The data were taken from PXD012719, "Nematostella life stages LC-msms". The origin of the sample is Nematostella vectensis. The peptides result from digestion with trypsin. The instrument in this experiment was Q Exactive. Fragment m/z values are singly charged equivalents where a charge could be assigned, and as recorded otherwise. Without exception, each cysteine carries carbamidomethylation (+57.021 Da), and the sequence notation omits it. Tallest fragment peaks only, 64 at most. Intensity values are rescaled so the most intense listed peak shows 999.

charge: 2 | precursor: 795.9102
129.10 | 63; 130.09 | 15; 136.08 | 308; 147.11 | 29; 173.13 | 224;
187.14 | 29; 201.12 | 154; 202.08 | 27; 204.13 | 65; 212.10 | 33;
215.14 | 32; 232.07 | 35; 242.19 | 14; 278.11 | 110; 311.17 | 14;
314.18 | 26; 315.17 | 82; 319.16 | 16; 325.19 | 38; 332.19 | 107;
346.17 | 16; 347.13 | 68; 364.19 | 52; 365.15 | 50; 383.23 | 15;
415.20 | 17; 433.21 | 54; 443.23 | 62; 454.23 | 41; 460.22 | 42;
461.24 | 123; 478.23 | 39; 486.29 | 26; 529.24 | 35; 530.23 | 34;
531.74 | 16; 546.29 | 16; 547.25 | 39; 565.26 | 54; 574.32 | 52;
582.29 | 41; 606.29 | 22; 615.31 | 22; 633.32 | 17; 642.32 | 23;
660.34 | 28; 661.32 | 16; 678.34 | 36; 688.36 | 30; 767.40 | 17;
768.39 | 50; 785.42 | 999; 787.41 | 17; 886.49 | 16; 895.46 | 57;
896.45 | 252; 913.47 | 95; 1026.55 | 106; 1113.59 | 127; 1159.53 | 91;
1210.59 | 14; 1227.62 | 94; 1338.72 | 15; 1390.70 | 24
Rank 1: SLYNSLQPNIEQGK
Chance of being right: 0.99
Modifications: none; Chemical formula: C69H111N19O24; Precursor error: +0.6 ppm; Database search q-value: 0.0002; Observed mass: 1589.806 Da
Fragment assignments: y1 at 147.11; y2 at 204.13; y3 at 332.19; y4 at 461.24; y5 at 574.32; y6 at 688.36; y7 at 785.42; y8 at 913.47; y9 at 1026.55; y10 at 1113.59; y11 at 1227.62; y12 at 1390.70; b2 at 201.12; b3 at 364.19; b4 at 478.23; b5 at 565.26; b6 at 678.34; y1-H2O at 129.10; y1-NH3 at 130.09; y3-H2O at 314.18; y3-NH3 at 315.17; y4-H2O at 443.23; y7-H2O at 767.40; y7-NH3 at 768.39; y8-H2O at 895.46; y8-NH3 at 896.45; y11-NH3 at 1210.59; b3-H2O at 346.17; b4-H2O at 460.22; b5-H2O at 547.25; b6-H2O at 660.34; b6-NH3 at 661.32; a2 at 173.13; p-NH3 2+ at 787.41; NS internal at 202.08; PN internal at 212.10; YN internal at 278.11; PNI internal at 325.19; YNS-H2O internal at 347.13; YNS internal at 365.15; PNIE internal at 454.23; PNIEQ internal at 582.29; immonium Y at 136.08